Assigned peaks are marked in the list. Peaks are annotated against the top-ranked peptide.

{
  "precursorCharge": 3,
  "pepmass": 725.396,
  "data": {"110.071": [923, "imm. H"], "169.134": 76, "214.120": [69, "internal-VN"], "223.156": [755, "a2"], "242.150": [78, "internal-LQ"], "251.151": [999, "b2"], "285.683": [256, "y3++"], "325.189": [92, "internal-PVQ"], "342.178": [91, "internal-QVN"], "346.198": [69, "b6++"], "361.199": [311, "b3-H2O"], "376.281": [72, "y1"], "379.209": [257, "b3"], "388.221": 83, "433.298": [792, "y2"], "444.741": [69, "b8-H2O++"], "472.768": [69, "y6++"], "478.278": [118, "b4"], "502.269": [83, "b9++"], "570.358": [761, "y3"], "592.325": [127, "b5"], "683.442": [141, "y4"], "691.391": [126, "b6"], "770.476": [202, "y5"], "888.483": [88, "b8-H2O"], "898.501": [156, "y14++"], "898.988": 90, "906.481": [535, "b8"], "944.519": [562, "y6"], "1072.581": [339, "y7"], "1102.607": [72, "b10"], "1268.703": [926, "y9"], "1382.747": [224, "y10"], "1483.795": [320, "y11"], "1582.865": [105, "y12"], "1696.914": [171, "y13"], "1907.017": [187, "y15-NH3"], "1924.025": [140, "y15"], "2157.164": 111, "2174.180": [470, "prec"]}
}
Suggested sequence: HLQVNVTNPVQC[Propionamide]SLHGK[TMT6plex]
Reliability: high, 99%
Modified residues: propionamide on C12 and a TMT 6/10/11-plex tag on K17
Elemental formula: C91[13C]4H157N28[15N]O27S
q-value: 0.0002
From protein: Unconventional myosin-Id (Myo1d, Q5SYD0)
Measured neutral mass: 2173.166 Da

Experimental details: Sample species: Mus musculus. Myelin purified from brain by sucrose gradient; acetone precipitation, DTT reduction, acrylamide alkylation, trypsin digestion, TMTsixplex labelling, OFFGEL fractionation (12 fractions), StageTip desalting; Easy-nLC C18 60 min gradient, Orbitrap Velos HCD top10. Sample conditions: material: brain myelin; mixed conditions: wild type and FA2H knockout at 6, 13 and 17 months. enzyme=trypsin. The spectra were recorded on LTQ Orbitrap Velos. Multiply charged fragments may be listed at their singly charged m/z, since the data were charge-deconvoluted.